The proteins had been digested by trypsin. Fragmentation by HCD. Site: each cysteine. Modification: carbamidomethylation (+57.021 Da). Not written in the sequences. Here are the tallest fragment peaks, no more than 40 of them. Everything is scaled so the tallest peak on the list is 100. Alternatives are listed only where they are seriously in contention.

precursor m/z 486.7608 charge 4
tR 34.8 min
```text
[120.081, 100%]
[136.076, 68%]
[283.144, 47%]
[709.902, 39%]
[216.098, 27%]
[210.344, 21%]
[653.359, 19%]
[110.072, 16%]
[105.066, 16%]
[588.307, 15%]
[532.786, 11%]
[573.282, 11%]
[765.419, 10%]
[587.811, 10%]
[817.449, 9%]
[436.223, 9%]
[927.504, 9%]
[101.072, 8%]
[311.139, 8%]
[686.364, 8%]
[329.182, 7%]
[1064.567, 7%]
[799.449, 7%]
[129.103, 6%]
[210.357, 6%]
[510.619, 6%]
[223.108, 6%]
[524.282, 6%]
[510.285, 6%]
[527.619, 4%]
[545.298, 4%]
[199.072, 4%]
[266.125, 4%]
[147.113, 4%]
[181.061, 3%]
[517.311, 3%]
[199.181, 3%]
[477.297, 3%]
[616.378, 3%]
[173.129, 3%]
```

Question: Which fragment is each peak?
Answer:
- 147.113: y1+
- 436.223: y4+
- 573.282: y5+
- 686.364: y6+
- 799.449: y7+
- 927.504: y8+
- 1064.567: y9+
- 532.786: y9++
- 653.359: y11++
- 709.902: y12++
- 817.449: y14++
- 545.298: y14+++
- 311.139: b2+
- 129.103: y1-H2O+
- 587.811: y10-H2O++
- 588.307: y10-NH3++
- 765.419: y13-NH3++
- 283.144: a2+
- 216.098: int SQ
- 266.125: int QH
- 329.182: int SQL
- 101.072: Imm-Q
- 110.072: Imm-H
- 120.081: Imm-F
- 136.076: Imm-Y

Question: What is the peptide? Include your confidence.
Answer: FYSQLIQHQIIHTGMK [very high, 99%]

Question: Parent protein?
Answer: Zinc finger protein 404 (ZNF404, Q494X3), residues 198 to 213.

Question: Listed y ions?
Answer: y1, y4, y5, y6, y7, y8, y9, y11, y12 and y14.

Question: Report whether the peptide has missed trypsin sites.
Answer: No site was missed.